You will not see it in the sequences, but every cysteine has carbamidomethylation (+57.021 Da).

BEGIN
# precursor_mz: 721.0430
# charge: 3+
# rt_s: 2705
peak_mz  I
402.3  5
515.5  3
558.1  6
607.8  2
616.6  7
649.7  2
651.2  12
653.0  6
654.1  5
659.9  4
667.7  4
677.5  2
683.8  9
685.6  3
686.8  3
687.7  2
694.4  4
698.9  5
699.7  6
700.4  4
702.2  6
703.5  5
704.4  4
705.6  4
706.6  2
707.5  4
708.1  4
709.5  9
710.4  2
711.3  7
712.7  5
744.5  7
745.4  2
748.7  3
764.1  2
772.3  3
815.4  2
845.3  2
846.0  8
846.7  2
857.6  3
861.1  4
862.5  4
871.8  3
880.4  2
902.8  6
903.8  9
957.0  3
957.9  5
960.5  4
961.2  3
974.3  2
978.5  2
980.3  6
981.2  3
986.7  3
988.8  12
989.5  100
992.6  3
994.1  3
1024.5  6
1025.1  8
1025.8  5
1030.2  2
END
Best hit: LAGDDM(+15.99)EISVKELQTILNR
Confidence: very high, 99%
PTMs: oxidation on M6
Theoretical neutral mass: 2160.1096 Da
Backbone bonds with an ion: 8 of 18
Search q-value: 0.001
Source protein: Calpain-1 catalytic subunit (Capn1, O35350)
Residues: 553-571
Peak identities: y3 (402.3); y5 (616.6); y11 2+ (651.2); y18 3+ (683.8); b13 2+ (709.5); y6 (744.5); y6 isotope (745.4); y7 (857.6); y8 (986.7); y17 2+ (988.8)

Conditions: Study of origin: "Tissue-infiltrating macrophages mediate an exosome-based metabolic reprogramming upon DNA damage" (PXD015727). The origin of the sample is Mus musculus. The sample: run type: fraction series; material: bone marrow-derived macrophage conditioned medium; medium: serum-free medium; time: 24 hours culture; extract: SDS-PAGE gel slices, in-gel trypsin digest. Peptides were produced with trypsin as the protease. Spectra from LTQ Orbitrap. Fragment masses are of low resolution, good to about 0.5 m/z.